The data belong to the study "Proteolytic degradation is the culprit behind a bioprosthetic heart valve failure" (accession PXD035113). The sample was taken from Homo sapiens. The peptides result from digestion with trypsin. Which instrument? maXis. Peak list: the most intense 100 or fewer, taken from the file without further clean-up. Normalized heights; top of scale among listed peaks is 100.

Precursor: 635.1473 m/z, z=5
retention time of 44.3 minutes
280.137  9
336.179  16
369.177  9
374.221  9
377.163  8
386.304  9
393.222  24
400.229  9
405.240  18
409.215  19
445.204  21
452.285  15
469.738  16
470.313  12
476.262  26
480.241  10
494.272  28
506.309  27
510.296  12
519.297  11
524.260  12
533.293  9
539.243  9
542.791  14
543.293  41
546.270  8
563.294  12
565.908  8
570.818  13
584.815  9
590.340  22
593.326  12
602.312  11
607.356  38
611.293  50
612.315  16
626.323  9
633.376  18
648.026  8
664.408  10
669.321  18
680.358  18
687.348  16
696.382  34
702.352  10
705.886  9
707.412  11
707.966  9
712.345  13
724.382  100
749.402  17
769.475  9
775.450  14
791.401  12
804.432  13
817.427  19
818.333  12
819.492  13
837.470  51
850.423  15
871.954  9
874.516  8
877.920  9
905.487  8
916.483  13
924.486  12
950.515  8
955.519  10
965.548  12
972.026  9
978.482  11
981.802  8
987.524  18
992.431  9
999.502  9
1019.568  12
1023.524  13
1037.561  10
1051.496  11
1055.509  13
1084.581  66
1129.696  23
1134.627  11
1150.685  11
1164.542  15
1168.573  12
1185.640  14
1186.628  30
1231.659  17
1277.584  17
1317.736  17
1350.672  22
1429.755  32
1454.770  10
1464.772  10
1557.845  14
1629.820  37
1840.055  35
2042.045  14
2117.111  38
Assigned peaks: 409.215 y3 +DKF | 680.358 y6 +ASL | 817.427 y7 +H | 916.483 y8 +V | 987.524 y9 +A | 494.272 y9++ | 1084.581 y10 +P | 542.791 y10++ | 1185.640 y11 +T | 593.326 y11++ | 1629.820 y15 | 871.954 y16++ +L | 1429.755 y26++ | 611.293 b5 | 724.382 b6 +L | 837.470 b7 +L | 1037.561 b9 +VT | 519.297 b9++ | 1150.685 b10 +L | 584.815 y11-NH3++ | 2117.111 y20-H2O | 1464.772 y27-NH3++ | 1019.568 b9-H2O | 510.296 b9-H2O++ | 696.382 a6 | 393.222 internal-LAAH | 476.262 internal-PAVHA | 563.294 internal-PAVHAS
Best hit: LLSHC(+57.02)LLVTLAAHLPAEFTPAVHASLDKF
Est. probability: 0.99
Chemical formula: C147H231N37O39S
Precursor error: +1.6 ppm
Explained intensity: 42%
Bond coverage: 15 of 28
Measured neutral mass: 3170.700 Da